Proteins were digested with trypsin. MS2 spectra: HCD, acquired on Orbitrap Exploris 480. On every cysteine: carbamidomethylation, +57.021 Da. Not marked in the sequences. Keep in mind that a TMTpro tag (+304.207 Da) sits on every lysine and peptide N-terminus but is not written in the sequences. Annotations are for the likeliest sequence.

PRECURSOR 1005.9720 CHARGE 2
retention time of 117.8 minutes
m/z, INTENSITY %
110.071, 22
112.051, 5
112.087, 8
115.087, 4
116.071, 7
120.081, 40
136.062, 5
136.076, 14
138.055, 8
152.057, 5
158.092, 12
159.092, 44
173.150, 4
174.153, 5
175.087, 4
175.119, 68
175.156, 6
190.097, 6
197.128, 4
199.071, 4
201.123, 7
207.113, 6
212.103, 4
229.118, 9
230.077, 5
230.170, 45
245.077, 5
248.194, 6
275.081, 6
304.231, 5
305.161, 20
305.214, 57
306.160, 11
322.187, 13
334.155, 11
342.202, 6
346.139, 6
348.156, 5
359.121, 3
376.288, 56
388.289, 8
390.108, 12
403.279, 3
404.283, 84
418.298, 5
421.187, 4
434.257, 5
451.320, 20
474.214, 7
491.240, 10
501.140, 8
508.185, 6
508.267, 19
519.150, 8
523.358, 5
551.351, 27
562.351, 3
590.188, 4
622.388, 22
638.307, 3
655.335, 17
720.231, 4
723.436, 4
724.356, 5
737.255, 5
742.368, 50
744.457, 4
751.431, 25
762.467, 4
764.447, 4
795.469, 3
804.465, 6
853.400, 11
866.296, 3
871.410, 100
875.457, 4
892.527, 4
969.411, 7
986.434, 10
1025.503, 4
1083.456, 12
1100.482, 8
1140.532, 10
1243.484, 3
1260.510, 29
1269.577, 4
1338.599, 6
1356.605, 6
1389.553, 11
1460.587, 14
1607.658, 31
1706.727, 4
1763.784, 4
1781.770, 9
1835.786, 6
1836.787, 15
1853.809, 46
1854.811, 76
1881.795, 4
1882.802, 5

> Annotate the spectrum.
175.119: y1; 322.187: y2; 508.267: y3; 655.335: y4; 742.368: y5; 871.410: y6; 986.434: y7; 1100.482: y8; 1260.510: y9; 1389.553: y10; 1460.587: y11; 1607.658: y12; 404.283: b1; 551.351: b2; 622.388: b3; 751.431: b4; 1025.503: b6; 1140.532: b7; 1269.577: b8; 1356.605: b9; 158.092: y1-NH3; 305.161: y2-NH3; 491.240: y3-NH3; 638.307: y4-NH3; 724.356: y5-H2O; 853.400: y6-H2O; 969.411: y7-NH3; 1083.456: y8-NH3; 1243.484: y9-NH3; 1338.599: b9-H2O; 376.288: a1; 523.358: a2; 723.436: a4; 230.077: int ND; 245.077: int DE; 275.081: int CN; 306.160: int FW-CO; 334.155: int FW; 348.156: int FAE; 359.121: int NDE; 390.108: int CND; 421.187: int SFW; 508.185: int FAEC; 519.150: int ECND; 112.087: imm(R-NH3); 120.081: imm(F); 159.092: imm(W); 305.214: tag ion

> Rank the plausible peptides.
VFAECNDESFWFR
Est. probability: 99%
Lower-ranked matches: none close

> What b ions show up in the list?
b1, b2, b3, b4, b6, b7, b8 and b9.

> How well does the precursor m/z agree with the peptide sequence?
m/z calculated: 1005.9706. Resulting error: +1.4 ppm.

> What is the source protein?
OCIA domain-containing protein 1 (OCIAD1, Q9NX40), residues 34 to 46.